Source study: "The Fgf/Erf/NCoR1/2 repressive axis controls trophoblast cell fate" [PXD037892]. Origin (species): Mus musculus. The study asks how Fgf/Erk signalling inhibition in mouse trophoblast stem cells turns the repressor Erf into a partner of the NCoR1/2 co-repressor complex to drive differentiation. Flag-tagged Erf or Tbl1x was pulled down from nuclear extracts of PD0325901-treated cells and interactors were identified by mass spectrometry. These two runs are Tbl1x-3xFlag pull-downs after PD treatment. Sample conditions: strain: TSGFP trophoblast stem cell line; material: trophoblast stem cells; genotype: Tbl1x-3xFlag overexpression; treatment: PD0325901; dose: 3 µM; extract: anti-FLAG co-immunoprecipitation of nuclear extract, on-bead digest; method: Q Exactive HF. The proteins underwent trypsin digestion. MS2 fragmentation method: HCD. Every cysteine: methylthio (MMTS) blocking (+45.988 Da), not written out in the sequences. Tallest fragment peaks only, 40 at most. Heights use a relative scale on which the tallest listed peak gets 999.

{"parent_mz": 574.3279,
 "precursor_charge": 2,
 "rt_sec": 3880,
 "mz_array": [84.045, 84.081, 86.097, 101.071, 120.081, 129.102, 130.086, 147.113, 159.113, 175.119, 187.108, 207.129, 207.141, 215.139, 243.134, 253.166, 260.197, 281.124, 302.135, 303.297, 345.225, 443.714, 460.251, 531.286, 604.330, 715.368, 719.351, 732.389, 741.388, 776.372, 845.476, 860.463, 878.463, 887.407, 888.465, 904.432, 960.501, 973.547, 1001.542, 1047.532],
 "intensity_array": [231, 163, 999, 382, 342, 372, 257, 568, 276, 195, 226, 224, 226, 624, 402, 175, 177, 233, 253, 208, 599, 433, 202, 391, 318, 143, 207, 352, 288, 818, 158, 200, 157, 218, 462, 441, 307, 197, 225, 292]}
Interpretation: LRPSEASFLK (highly likely, 90%)
PTMs: none
Formula: C52H86N14O15
Calculated mass: 1146.6397 Da
Intensity explained: 37%
Precursor neutral mass: 1146.641 Da
Stretches of unproven order: L1-R2, P3-S7
Peak annotations: y1 at 147.113, y2 at 260.197, y8 at 878.463, b7 at 741.388, b8 at 888.465, b9 at 1001.542, y1-H2O at 129.102, y1-NH3 at 130.086, b2-NH3 at 253.166, a8 at 860.463, a9 at 973.547, imm E-H2O at 84.045, imm K-NH3 at 84.081, imm L/I at 86.097, imm F at 120.081
Likely also present: LEQGGMADGLR, charge 2, m/z 573.78; its peaks: y1 at 175.119, b2 at 243.134, y3 at 345.225, y4 at 460.251, y5 at 531.286, y7 at 719.351, y8 at 776.372, y9 at 904.432